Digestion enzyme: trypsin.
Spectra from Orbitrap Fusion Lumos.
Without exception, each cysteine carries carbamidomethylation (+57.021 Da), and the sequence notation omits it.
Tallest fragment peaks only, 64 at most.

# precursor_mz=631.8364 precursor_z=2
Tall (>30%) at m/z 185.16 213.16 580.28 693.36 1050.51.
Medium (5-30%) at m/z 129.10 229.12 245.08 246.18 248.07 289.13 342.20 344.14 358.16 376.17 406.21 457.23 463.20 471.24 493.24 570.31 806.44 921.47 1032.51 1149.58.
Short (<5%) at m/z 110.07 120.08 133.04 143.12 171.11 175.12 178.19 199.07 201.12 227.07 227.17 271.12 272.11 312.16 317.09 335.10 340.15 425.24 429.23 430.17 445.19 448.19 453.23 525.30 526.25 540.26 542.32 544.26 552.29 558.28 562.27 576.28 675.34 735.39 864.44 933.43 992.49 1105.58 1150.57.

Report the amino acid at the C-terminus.
The residue is valine (V).

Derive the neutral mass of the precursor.
Taking the proton mass 1.00728 off the m/z and then multiplying by 2 gives 1261.658 Da.

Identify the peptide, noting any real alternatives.
1. LVEDILSSCKV | 0.99

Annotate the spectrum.
246.18 [y2+], 406.21 [y3+], 493.24 [y4+], 580.28 [y5+], 693.36 [y6+], 806.44 [y7+], 921.47 [y8+], 1050.51 [y9+], 1149.58 [y10+], 213.16 [b2+], 342.20 [b3+], 457.23 [b4+], 570.31 [b5+], 562.27 [y5-H2O+], 675.34 [y6-H2O+], 1032.51 [y9-H2O+], 185.16 [a2+], 429.23 [a4+], 542.32 [a5+], 201.12 [LS internal], 227.07 [ED-H2O internal], 227.17 [IL internal], 229.12 [VE internal], 245.08 [ED internal], 248.07 [SC internal], 289.13 [CK internal], 317.09 [SSC-H2O internal], 335.10 [SSC internal], 340.15 [EDI-H2O internal], 344.14 [VED internal], 358.16 [EDI internal], 376.17 [SCK internal], 448.19 [LSSC internal], 463.20 [SSCK internal], 471.24 [EDIL internal], 133.04 [imm C(cam)]